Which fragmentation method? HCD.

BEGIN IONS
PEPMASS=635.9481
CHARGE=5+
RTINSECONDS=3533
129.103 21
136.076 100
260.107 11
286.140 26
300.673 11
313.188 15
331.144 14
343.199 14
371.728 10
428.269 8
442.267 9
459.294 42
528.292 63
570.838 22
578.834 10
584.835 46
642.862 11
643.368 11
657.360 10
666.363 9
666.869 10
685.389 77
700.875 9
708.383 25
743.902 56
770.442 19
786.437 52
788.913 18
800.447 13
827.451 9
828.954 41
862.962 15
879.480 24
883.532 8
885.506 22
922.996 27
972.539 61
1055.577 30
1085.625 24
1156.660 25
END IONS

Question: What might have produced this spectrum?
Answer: KIKDN[Deamidated]GIIGDIYSTGLAMQALSVTPEPSKK (confidence 0.99)

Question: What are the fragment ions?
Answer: 129.103 -> y1-H2O, 136.076 -> imm. Y, 260.107 -> int(MQ), 286.140 -> int(N[Deamidated]GI), 300.673 -> b5++, 313.188 -> int(QAL), 331.144 -> int(AMQ), 343.199 -> y6++, 442.267 -> b8++, 459.294 -> y4, 528.292 -> b10++, 578.834 -> y11++, 584.835 -> b11++, 642.862 -> y12++, 643.368 -> y12++ isotope, 657.360 -> b6, 666.363 -> b12++, 666.869 -> b12++ isotope, 685.389 -> y6, 700.875 -> b13-H2O++, 708.383 -> y13++, 743.902 -> y14++, 770.442 -> b7, 786.437 -> y7, 788.913 -> b15++, 800.447 -> y15++, 828.954 -> y16++, 879.480 -> y17++, 883.532 -> b8, 885.506 -> y8, 922.996 -> y18++, 972.539 -> y9, 1055.577 -> b10, 1085.625 -> y10, 1156.660 -> y11

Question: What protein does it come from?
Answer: Cobalamin binding intrinsic factor (CBLIF, P27352), residues 213 to 242.